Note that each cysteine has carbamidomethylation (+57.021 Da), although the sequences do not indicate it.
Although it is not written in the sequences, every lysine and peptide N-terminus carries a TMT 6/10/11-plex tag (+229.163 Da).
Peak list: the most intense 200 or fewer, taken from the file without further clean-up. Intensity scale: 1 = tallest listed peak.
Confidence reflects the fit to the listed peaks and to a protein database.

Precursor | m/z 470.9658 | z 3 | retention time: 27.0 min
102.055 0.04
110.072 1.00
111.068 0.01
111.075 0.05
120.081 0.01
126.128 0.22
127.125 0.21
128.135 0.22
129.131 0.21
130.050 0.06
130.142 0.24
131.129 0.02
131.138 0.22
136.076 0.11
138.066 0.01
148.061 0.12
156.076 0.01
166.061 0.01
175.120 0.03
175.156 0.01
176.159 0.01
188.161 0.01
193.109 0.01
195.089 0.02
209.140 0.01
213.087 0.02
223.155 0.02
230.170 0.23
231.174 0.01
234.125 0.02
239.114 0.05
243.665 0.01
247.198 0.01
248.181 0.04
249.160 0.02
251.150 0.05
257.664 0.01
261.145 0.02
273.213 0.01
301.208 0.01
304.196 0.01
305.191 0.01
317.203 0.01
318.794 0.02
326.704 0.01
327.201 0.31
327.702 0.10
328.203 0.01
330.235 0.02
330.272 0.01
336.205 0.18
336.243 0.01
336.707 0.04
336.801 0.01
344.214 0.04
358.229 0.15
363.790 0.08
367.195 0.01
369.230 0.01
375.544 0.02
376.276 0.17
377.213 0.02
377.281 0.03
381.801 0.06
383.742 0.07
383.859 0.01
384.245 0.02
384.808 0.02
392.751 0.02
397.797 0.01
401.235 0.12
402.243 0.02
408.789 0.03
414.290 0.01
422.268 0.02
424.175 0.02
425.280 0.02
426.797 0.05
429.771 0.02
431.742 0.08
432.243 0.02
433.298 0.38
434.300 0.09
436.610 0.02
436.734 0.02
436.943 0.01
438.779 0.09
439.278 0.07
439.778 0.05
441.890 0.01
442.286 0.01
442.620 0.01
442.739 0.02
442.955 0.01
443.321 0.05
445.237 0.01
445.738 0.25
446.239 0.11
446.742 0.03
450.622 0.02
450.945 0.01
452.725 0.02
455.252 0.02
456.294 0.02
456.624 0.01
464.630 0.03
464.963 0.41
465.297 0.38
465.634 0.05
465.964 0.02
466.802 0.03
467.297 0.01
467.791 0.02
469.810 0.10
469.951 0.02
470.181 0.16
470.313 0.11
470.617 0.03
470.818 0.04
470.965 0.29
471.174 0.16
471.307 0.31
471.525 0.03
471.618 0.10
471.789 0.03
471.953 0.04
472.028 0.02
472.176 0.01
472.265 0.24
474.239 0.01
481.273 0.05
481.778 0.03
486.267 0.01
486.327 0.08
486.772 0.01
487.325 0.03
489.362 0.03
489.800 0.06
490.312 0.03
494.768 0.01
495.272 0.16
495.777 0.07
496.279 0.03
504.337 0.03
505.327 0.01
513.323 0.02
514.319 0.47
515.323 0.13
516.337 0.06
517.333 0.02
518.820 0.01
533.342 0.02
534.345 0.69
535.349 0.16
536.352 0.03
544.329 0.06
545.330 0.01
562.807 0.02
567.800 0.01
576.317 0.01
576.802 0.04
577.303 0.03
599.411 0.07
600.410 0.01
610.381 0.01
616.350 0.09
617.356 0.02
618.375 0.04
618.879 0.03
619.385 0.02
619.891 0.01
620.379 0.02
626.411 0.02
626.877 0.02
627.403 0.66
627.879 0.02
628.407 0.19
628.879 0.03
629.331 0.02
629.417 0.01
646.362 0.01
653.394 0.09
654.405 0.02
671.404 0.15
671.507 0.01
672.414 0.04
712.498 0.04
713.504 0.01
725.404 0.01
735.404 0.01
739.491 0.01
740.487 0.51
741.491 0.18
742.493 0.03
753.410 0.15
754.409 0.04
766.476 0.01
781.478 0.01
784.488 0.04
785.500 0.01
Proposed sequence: NGLILHTGK (high)
PTMs: only the fixed ones
Theoretical neutral mass: 1409.8760 Da
Precursor mass error: -0.3 ppm
Explained intensity: 63%
Bonds covered: 8 of 8
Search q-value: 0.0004
Residues whose order the peaks leave open: none
What each peak is:
mz,ion
376.276,y1 +K
433.298,y2 +G
534.345,y3 +T
671.404,y4 +H
336.205,y4++
784.488,y5 +L
392.751,y5++
344.214,b1 +N
401.235,b2 +G
514.319,b3 +L
627.403,b4 +I
740.487,b5 +L
489.800,b7++ +HT
516.337,y3-H2O
653.394,y4-H2O
327.201,y4-H2O++
766.476,y5-H2O
383.742,y5-H2O++
610.381,b4-NH3
486.327,a3
599.411,a4
712.498,a5
464.963,precursor-H2O+++
470.965,precursor+++
223.155,int LH-CO
239.114,int HT
251.150,int LH
110.072,Imm-H
230.170,whole tag
126.128,reporter
127.125,reporter
128.135,reporter
129.131,reporter
130.142,reporter
131.138,reporter
111.075,Imm-H isotope
231.174,whole tag isotope
327.702,y4-H2O++ isotope
328.203,y4-H2O++ 2nd isotope
336.707,y4++ isotope
377.281,y1 isotope
384.245,y5-H2O++ isotope
402.243,b2 isotope
434.300,y2 isotope
465.297,precursor-H2O+++ isotope
465.634,precursor-H2O+++ 2nd isotope
465.964,precursor-H2O+++ 3rd isotope
515.323,b3 isotope
535.349,y3 isotope
536.352,y3 2nd isotope
600.410,a4 isotope
628.407,b4 isotope
713.504,a5 isotope
741.491,b5 isotope
742.493,b5 2nd isotope

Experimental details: The sample analysed here came from Mus musculus. Sample details: material: brain; tmt mix: wobbler and wild type; fraction: 5. The proteins had been digested by trypsin. Spectrometer: Q Exactive.